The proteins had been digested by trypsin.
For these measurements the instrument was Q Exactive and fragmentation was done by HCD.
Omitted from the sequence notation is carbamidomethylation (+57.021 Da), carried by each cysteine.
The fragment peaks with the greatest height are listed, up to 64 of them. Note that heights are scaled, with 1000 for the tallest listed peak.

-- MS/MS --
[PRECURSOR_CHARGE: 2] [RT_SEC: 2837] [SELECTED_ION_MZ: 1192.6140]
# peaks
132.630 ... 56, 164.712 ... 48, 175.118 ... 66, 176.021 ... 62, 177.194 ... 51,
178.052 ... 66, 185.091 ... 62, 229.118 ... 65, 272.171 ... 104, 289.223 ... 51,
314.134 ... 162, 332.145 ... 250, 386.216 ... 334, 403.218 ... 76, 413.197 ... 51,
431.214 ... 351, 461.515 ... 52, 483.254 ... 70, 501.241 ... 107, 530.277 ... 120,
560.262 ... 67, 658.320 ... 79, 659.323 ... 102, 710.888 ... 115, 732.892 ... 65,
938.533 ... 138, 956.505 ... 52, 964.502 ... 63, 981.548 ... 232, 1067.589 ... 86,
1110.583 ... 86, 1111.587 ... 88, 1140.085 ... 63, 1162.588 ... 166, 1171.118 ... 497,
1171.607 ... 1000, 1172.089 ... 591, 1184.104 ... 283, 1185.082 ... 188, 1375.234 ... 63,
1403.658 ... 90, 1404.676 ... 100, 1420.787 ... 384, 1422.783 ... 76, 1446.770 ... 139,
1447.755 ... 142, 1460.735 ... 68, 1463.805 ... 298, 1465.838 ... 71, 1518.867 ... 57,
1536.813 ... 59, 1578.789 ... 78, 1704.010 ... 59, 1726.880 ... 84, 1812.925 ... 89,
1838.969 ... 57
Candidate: TTEVVEFDPQKEPLLR(+0.98)DNPR
Match confidence: good
PTMs: citrullination on R16 | Chemical formula: C104H166N28O36 | Calculated monoisotopic mass: 2383.2020 Da | Error: +4.8 ppm | Share of listed intensity explained: 41% | Bonds covered: 12 of 19 | Measured neutral mass: 2383.213 Da
Ion assignments: 175.118: y(1)+, 272.171: y(2)+, 386.216: y(3)+, 501.241: y(4)+, 658.320: y(5)+, 981.548: y(8)+, 1110.583: y(9)+, 1463.805: y(12)+, 332.145: b(3)+, 431.214: b(4)+, 530.277: b(5)+, 659.323: b(6)+, 1403.658: b(12)+, 1726.880: b(15)+, 964.502: y(8)-NH3+, 1446.770: y(12)-NH3+, 185.091: b(2)-H2O+, 314.134: b(3)-H2O+, 413.197: b(4)-H2O+, 403.218: a(4)+, 1184.104: p-NH3++, 483.254: PQKE internal, 1111.587: y(9)+ isotope